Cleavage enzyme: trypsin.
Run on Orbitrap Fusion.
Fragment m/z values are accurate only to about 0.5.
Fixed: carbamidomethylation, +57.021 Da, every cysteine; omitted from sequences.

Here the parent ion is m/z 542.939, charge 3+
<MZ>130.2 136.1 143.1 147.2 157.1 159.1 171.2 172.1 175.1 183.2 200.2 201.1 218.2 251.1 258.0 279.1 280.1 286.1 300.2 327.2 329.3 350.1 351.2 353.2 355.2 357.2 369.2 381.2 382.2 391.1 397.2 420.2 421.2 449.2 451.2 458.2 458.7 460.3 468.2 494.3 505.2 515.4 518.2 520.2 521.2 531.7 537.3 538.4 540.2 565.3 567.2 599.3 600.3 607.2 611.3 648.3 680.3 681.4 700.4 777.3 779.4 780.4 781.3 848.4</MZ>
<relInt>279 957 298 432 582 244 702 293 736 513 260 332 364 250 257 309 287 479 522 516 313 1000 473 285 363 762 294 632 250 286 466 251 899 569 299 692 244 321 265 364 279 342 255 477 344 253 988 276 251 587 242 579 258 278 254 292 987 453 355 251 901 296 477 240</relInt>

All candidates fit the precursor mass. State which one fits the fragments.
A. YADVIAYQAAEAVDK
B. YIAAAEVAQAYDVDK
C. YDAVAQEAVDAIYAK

Selected: C, YDAVAQEAVDAIYAK. Tally of matched b and y ions: 3 for A, 3 for B and 14 for C.

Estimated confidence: 99%
Explained peaks:
147.2 → y(1)
218.2 → y(2)
381.2 → y(3)
494.3 → y(4)
565.3 → y(5)
680.3 → y(6)
779.4 → y(7)
279.1 → b(2)
350.1 → b(3)
449.2 → b(4)
520.2 → b(5)
648.3 → b(6)
777.3 → b(7)
848.4 → b(8)
531.7 → b(10)^2+
567.2 → b(11)^2+
200.2 → y(2)-H2O
251.1 → a(2)
136.1 → Imm-Y
681.4 → y(6) isotope
780.4 → y(7) isotope